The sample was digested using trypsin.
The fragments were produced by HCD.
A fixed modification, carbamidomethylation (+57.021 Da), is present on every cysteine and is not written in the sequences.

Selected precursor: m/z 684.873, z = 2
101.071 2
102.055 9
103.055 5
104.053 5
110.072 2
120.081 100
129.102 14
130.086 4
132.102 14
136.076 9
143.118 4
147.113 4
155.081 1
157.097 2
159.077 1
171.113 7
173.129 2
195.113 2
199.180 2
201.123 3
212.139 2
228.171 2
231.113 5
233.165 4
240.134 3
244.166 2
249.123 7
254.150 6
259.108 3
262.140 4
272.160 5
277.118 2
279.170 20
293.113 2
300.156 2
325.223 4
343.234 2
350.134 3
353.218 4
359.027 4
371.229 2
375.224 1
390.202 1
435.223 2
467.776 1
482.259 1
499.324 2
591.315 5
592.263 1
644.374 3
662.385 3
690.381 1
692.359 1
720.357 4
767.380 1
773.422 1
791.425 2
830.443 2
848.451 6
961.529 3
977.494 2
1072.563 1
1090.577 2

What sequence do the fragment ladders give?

Neutral precursor mass: 1367.731 Da, from m/z 684.873 at charge 2+.

The b ions, taken from the N-terminus, build up from a proton (1.007):
b2 171.113: +170.106 = maybe A + V, or G + L/I; order not shown
b3 272.160: +101.047 = T
b4 371.229: +99.069 = V
b5 499.324: +128.095 = K
b6 662.385: +163.061 = Y
b7 791.425: +129.040 = E
b8 848.451: +57.026 = G
b9 961.529: +113.078 = L/I
b10 1090.577: +129.048 = E
Subtracting water and the last b ion from MH+: 260.15 = maybe F + L/I; order not shown

So far the sequence reads <gap 170.106>TVKYEGLE<gap 260.15>, with masses in place of the unread parts. L stands for leucine or isoleucine, which have the same mass.

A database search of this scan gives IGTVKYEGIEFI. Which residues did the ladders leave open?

IG weighs 170.106, for the gap of 170.106.
FI weighs 260.152, for the gap of 260.15.
The whole peptide comes to 1367.734 Da, against 1367.731 measured.

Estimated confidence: 0.99
Fragment matches: 132.10 = y(1) | 279.17 = y(2) | 171.11 = b(2) | 272.16 = b(3) | 371.23 = b(4) | 499.32 = b(5) | 662.39 = b(6) | 791.43 = b(7) | 848.45 = b(8) | 961.53 = b(9) | 1090.58 = b(10) | 390.20 = y(3)-H2O | 254.15 = b(3)-H2O | 353.22 = b(4)-H2O | 644.37 = b(6)-H2O | 773.42 = b(7)-H2O | 830.44 = b(8)-H2O | 1072.56 = b(10)-H2O | 143.12 = a(2) | 244.17 = a(3) | 343.23 = a(4) | 159.08 = internal GT | 173.13 = internal TV-CO | 201.12 = internal TV | 228.17 = internal VK | 249.12 = internal EF-CO | 259.11 = internal EF-H2O | 277.12 = internal EF | 293.11 = internal YE | 300.16 = internal EGI | 350.13 = internal YEG | 102.06 = E immonium | 120.08 = F immonium | 136.08 = Y immonium